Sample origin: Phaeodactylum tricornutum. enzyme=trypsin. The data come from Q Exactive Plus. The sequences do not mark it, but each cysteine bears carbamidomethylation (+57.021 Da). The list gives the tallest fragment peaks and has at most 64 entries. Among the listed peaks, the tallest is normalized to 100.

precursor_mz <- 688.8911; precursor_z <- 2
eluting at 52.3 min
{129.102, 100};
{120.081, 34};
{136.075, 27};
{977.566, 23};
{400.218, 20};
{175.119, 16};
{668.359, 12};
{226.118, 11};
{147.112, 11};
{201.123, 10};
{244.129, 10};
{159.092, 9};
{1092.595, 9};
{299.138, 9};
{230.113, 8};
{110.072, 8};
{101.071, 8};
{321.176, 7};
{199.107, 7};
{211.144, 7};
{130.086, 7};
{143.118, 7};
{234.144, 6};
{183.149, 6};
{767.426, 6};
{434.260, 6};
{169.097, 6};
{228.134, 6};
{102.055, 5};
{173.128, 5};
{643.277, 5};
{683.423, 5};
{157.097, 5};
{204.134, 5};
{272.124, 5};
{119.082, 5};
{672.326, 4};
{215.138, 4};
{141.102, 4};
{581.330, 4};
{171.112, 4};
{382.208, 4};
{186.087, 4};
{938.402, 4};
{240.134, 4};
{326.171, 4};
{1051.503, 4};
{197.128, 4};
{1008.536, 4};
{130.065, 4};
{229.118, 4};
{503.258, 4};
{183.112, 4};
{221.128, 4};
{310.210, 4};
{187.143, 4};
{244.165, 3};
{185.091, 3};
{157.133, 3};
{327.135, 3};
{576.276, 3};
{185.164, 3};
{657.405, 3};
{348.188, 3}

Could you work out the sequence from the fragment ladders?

A precursor at m/z 688.8911 with charge 2+ means a neutral mass of 1375.768 Da.

y series (read from the C-terminus; start 19.018, water plus a proton):
y1 147.112: +128.094 = K
y2 234.144: +87.032 = S
y3 321.176: +87.032 = S
y4 434.260: +113.084 = L/I
y5 581.330: +147.070 = F
y6 668.359: +87.029 = S
y7 767.426: +99.067 = V
y9 977.566: +210.140 = a mass that would fit L/I + P
y10 1092.595: +115.029 = D
From the last y ion up to MH+: 284.18 = a mass that would fit K + R

We read the b series from the N-terminus, starting from a proton (1.007):
b? 157.097: +156.090 = a mass that would fit R, or G + V
b? 400.218: +243.121 = a mass that would fit D + K, or R + S

The complement of y 1092.595 lies 128.09 from b 157.097: K

Sequence with mass gaps: (156.090 Da)KD(210.140 Da)VSFLSSK. Mass does not tell L from I, so L stands for either.

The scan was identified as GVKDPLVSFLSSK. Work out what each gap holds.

Gap 156.090 -> GV (156.090)
Gap 210.140 -> PL (210.137)
Total: 1375.771 Da calculated, 1375.768 Da from the precursor.

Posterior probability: 0.99
Ion assignments: imm F at 120.081 | a2+ at 129.102 | y1-NH3+ at 130.086 | y1+ at 147.112 | b2+ at 157.097 | internal LS-CO at 173.128 | internal LS-H2O at 183.112 | internal PL-CO at 183.149 | internal LS at 201.123 | internal PL at 211.144 | y2+ at 234.144 | internal KD at 244.129 | internal PLV at 310.210 | y3+ at 321.176 | y6-NH3++ at 326.171 | internal SFL at 348.188 | b4-H2O+ at 382.208 | b4+ at 400.218 | y4+ at 434.260 | y5+ at 581.330 | y6+ at 668.359 | y7+ at 767.426 | y9+ at 977.566 | y10+ at 1092.595